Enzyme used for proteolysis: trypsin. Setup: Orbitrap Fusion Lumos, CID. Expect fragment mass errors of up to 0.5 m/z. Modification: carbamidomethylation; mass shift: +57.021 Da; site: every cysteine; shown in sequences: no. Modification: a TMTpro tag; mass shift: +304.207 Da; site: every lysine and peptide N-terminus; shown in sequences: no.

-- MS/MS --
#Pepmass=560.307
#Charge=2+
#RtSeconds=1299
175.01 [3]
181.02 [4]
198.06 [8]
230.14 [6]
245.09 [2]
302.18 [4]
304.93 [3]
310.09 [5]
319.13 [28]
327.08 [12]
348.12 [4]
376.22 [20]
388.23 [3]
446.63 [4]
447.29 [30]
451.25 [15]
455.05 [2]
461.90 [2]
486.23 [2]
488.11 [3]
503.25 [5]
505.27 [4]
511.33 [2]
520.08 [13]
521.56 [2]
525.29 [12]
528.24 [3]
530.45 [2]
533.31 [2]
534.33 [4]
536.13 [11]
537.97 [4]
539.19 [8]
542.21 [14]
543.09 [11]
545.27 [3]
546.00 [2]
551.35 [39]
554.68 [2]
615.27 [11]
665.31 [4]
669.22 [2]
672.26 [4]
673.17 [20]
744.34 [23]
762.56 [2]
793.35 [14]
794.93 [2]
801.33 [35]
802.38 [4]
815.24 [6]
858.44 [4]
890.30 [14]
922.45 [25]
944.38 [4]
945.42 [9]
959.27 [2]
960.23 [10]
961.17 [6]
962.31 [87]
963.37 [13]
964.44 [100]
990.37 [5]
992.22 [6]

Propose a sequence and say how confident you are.
AAPAGEGSR - near certain, 99%

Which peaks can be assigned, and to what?
y1 175.01
y2-17 245.09
y3-17 302.18
y3 319.13
a1 348.12
b1 376.22
b2 447.29
y5-17 488.11
y5 505.27
precursor-18^2+ 551.35
b4 615.27
b5 672.26
y7 673.17
y8 744.34
b6 801.33
b6 M+1 802.38
b7 858.44
b8 945.42

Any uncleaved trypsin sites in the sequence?
Missed sites: 0.